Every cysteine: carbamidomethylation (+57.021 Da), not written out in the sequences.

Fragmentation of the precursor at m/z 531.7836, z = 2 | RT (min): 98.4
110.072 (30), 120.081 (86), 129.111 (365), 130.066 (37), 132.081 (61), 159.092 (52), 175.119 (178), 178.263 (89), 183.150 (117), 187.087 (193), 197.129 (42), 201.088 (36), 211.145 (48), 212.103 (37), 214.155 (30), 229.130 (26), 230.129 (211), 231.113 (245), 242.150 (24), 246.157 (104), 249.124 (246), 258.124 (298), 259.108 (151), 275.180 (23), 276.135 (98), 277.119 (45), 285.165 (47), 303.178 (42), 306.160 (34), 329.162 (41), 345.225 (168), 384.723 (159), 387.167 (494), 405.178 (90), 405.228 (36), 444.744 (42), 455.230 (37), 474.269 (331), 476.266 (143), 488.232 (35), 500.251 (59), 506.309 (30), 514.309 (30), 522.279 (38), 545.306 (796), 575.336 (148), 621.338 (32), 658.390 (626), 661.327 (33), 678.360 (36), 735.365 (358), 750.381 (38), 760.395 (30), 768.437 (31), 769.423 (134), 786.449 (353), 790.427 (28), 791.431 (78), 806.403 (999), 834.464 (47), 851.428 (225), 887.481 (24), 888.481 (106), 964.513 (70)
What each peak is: 175.119 y1 +R; 246.157 y2 +A; 345.225 y3 +V; 474.269 y4 +E; 545.306 y5 +A; 658.390 y6 +L; 786.449 y7 +Q; 277.119 b2 +EF; 405.178 b3 +Q; 229.130 y2-NH3; 768.437 y7-H2O; 769.423 y7-NH3; 384.723 y7-H2O++; 259.108 b2-H2O; 387.167 b3-H2O; 500.251 b4-H2O; 249.124 a2; 201.088 internal AE; 214.155 internal QL-CO; 242.150 internal QL; 276.135 internal FQ; 120.081 imm F
Leading candidate: EFQLAEVAR, firm, 99%
Modified residues: none | Elemental formula: C47H75N13O15 | Precursor error: +2.0 ppm | Explained intensity: 48% | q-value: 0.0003 | Protein: Plasmid partitioning protein RepAb (repAb, Q2K288) | Taxon: Rhizobium etli | Order not shown by the fragments: E1-F2
Probable second peptide in the scan: AWACVAVMR/2 at m/z 532.26, with 258.124 b2; 306.160 y2; 329.162 b3; 405.228 y3; 476.266 y4; 575.336 y5; 735.365 y6; 806.403 y7

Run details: organism=Rhizobium etli CFN 42. Conditions of this sample: strain: CFN42; material: free-living cells; setting: free-living culture; time: 6 h growth; medium: minimal medium with ammonium chloride and succinate. Protein digestion was performed with trypsin. Acquisition: HCD on LTQ.